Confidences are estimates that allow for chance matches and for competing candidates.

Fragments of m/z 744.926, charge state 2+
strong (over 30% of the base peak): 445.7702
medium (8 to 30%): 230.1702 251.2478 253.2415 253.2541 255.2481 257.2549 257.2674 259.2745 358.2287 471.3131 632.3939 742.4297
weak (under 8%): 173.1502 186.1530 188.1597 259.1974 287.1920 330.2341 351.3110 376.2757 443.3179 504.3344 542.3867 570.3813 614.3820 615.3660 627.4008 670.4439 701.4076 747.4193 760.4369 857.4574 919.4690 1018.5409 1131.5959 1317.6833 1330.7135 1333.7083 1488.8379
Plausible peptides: {"[TMT6plex]-GALVGDN[Deamidated]QQK[TMT6plex]": "secure, 99%"}
Modifications: a TMT 6/10/11-plex tag on the N-terminus, deamidation on N7 and a TMT 6/10/11-plex tag on K10 | Formula: C58[13C]8H111N15[15N]2O21 | Calculated mass: 1487.8350 Da | Bonds covered: 9 of 9 | Neutral mass: 1487.837 Da | Residues whose order the peaks leave open: none
Labelled peaks: 230.1702 (whole tag), 259.1974 (a1), 287.1920 (b1), 330.2341 (a2), 358.2287 (b2), 376.2757 (y1), 443.3179 (a3), 471.3131 (b3), 504.3344 (y2), 542.3867 (a4), 570.3813 (b4), 614.3820 (y3-18), 615.3660 (y3-17), 627.4008 (b5), 632.3939 (y3), 742.4297 (b6), 747.4193 (y4), 857.4574 (b7), 919.4690 (y6), 1018.5409 (y7), 1488.8379 (precursor)

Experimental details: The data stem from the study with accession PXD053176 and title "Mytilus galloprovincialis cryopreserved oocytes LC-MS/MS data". The sample material stems from Mytilus galloprovincialis. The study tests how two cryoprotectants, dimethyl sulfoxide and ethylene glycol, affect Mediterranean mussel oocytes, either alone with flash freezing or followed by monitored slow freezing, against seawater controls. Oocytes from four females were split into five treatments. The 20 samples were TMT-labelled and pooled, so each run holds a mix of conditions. Sample details: material: oocytes; multiplexed conditions: seawater control, DMSO 1.5 M, ethylene glycol 1.5 M, each cryoprotectant with flash freezing or monitored slow freezing; fraction: 4. Proteins were subjected to digestion with trypsin. Spectra were acquired on LTQ Orbitrap Elite.